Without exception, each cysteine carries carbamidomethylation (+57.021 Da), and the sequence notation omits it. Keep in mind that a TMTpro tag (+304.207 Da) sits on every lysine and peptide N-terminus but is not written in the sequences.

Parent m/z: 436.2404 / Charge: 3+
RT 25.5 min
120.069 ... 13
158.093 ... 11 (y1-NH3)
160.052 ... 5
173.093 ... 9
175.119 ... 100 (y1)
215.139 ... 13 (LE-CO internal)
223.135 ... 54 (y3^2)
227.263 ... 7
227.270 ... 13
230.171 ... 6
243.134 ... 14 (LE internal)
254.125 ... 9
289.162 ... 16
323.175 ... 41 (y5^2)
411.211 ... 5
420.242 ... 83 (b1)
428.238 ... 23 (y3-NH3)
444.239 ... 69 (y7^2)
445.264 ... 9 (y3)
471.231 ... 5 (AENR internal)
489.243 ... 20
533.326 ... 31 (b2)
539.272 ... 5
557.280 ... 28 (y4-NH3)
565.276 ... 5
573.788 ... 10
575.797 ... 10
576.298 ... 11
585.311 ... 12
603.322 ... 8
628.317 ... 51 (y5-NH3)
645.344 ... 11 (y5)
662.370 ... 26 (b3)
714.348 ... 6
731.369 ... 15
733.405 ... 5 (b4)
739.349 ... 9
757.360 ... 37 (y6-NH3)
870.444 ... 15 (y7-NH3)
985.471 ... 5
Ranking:
* DLEAENRR (firm, 99%)
Mods: only the fixed ones
Formula: C47[13C]7H92N16[15N]2O19
Monoisotopic mass: 1305.6962 Da
Mass error: +2.4 ppm
Explained intensity: 76%
Backbone bonds with an ion: 6 of 7
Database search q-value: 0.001
Observed mass: 1305.699 Da
Stretches of unproven order: N6-R7

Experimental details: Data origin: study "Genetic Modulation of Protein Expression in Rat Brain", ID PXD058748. The sample material stems from Rattus norvegicus. Conditions of this sample: material: whole brain. Protein cleavage by trypsin. Note that the data were acquired on Orbitrap Fusion with HCD fragmentation.